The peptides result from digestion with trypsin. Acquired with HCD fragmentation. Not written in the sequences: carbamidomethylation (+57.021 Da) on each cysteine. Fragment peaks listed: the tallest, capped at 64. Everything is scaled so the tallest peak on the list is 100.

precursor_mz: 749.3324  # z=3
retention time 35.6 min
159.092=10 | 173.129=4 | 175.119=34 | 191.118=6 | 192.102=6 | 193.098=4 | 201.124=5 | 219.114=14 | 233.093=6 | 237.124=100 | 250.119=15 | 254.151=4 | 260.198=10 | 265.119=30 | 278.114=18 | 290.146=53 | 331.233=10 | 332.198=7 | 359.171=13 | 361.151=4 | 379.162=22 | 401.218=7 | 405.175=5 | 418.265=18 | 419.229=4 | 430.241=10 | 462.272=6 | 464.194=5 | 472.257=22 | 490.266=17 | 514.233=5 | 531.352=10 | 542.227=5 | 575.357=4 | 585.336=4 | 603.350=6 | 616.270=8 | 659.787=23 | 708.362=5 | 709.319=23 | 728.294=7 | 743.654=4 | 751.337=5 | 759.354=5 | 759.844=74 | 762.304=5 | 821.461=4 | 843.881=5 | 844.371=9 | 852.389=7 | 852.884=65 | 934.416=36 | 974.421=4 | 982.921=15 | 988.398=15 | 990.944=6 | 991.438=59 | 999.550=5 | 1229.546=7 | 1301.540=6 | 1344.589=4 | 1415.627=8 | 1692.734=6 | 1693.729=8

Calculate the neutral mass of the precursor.
Neutral mass = 3 × (m/z − 1.00728) = 2244.975 Da.

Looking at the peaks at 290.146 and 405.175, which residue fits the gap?
Taking the difference yields 115.029, in agreement with asparagine (N) with deamidation, residue mass 115.027.

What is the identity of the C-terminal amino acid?
That is arginine (R).

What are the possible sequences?
  TYNYWTVSSRPENNEN(deam)DR	0.98

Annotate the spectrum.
{"immonium W": 159.092, "int(TV-28)": 173.129, "y(1)": 175.119, "int(TV)": 201.124, "a(2)": 237.124, "int(YN-28)": 250.119, "b(2)": 265.119, "int(YN)": 278.114, "y(2)": 290.146, "b(3)-18": 361.151, "b(3)": 379.162, "y(3)": 405.175, "int(VSSR)": 430.241, "int(NYW)": 464.194, "a(4)": 514.233, "b(4)": 542.227, "y(10)^2+": 616.270, "y(11)^2+": 659.787, "y(12)^2+": 709.319, "prec-17^3+": 743.654, "y(13)-17^2+": 751.337, "y(13)^2+": 759.844, "y(6)": 762.304, "y(14)-18^2+": 843.881, "y(14)-17^2+": 844.371, "y(14)^2+": 852.884, "y(15)^2+": 934.416, "y(16)-17^2+": 982.921, "y(8)": 988.398, "y(16)^2+": 991.438, "y(11)-17": 1301.540}

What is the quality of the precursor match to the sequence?
Error in ppm: +3.6 (calculated m/z 749.3297).